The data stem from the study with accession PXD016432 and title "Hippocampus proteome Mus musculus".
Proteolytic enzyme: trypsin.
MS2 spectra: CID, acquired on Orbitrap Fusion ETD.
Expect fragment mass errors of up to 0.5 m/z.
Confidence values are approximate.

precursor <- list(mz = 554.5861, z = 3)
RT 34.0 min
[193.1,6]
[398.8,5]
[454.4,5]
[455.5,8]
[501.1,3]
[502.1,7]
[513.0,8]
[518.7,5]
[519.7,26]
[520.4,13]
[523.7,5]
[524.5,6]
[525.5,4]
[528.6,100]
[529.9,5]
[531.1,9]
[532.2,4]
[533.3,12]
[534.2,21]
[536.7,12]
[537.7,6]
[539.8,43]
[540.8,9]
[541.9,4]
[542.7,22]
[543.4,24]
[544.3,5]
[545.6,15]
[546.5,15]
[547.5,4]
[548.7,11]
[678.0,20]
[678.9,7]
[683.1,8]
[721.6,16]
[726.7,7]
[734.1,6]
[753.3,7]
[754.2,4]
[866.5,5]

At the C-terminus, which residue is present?
Lysine, K.

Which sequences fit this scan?
[Carbamidomethyl]-YSTHLHLAEDC[Carbamidomethyl]MK [85%]

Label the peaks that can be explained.
753.3: y6, 866.5: y7, 678.0: y11^2, 721.6: y12^2, 398.8: b6^2, 455.5: b7^2, 193.1: a1, 546.5: b9-H2O^2 or b4, 548.7: prec-H2O^3, 754.2: y6 isotope